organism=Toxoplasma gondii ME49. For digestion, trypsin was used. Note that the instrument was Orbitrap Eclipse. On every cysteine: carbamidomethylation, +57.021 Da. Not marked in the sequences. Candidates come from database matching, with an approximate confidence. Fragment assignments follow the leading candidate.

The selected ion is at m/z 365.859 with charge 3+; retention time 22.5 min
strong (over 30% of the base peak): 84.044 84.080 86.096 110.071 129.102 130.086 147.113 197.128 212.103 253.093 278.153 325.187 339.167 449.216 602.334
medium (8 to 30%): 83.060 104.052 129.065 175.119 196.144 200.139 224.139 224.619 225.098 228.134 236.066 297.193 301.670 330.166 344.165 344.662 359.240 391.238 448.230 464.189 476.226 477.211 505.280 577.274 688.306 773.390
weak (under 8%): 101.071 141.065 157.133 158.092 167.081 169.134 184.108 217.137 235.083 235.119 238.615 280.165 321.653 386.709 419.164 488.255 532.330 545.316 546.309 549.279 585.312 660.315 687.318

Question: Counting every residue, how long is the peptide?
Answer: Length: 9 residues.

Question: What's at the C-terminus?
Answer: Lysine, written K.

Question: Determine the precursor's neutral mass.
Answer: Neutral mass = 3 × (m/z − 1.00728) = 1094.555 Da.

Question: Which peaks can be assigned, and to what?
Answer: imm L/I = 86.096 | imm H = 110.071 | imm K-NH3 = 84.080 | int(PN) = 212.103 | y1-H2O = 129.102 | int(DH) = 253.093 | imm Q-NH3 = 84.044 | y1-NH3 = 130.086 | y1 = 147.113 | int(PNI) = 325.187 | y5 = 602.334 | b3-H2O = 339.167 | y2 = 278.153 | int(DH-CO) = 225.098 | imm M = 104.052 | b6-H2O^2+ = 344.165 | b4-NH3 = 477.211 | b6-NH3 = 688.306 | b4-H2O = 476.226 | y4 = 505.280 | int(DHPN) = 464.189 | int(NI) = 228.134 | int(NI-CO) = 200.139 | b2-H2O = 224.139 | y3 = 391.238 | y5^2+ = 301.670 | int(HP) = 235.119 | int(PN-CO) = 184.108 | a1 = 101.071 | b4-H2O^2+ = 238.615 | b6-H2O = 687.318 | y4-NH3 = 488.255 | y5-NH3 = 585.312

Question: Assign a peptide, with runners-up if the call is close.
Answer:
#1 QLDHPNIMK [0.99]

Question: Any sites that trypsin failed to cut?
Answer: It has none.